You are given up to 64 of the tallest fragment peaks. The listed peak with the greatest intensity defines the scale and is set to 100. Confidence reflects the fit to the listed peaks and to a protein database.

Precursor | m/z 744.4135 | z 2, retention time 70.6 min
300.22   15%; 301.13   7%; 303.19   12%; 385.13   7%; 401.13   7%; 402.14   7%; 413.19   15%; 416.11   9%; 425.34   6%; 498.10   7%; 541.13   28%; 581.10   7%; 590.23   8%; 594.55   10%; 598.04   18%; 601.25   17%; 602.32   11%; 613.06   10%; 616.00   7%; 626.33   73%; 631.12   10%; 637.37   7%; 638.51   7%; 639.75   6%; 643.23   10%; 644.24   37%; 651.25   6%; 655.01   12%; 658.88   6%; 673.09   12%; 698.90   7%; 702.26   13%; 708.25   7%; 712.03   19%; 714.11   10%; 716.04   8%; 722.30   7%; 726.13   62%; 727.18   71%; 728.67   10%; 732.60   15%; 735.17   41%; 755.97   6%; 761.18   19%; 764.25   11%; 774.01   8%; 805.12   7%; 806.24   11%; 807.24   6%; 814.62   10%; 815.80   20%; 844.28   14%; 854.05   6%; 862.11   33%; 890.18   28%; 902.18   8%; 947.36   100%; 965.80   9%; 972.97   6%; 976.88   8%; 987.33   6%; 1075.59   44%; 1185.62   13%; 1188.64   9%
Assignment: AEVLQGYTPIIGAR (prob. 99%)
Modified residues: none; Calculated monoisotopic mass: 1486.8144 Da; Bonds covered: 9 of 13; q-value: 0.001; Precursor neutral mass: 1486.812 Da
Matched peaks: y3+ +GAR (303.19); y4+ +I (416.11); y6+ +PI (626.33); y7+ +T (727.18); y8+ +Y (890.18); y9+ +G (947.36); y10+ +Q (1075.59); y11+ +L (1188.64); y12++ +V (644.24); b3+ +AEV (300.22); b4+ +L (413.19); b5+ +Q (541.13); b6+ +G (598.04); b7+ +Y (761.18); b8+ +T (862.11); b11+ +PII (1185.62); b6-NH3+ (581.10); b8-H2O+ (844.28); a4+ (385.13); prec-H2O++ (735.17)

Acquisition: Cleaved with trypsin. Acquired on Orbitrap Fusion Lumos with CID. Low-resolution MS/MS; allow 0.5 m/z on fragment masses.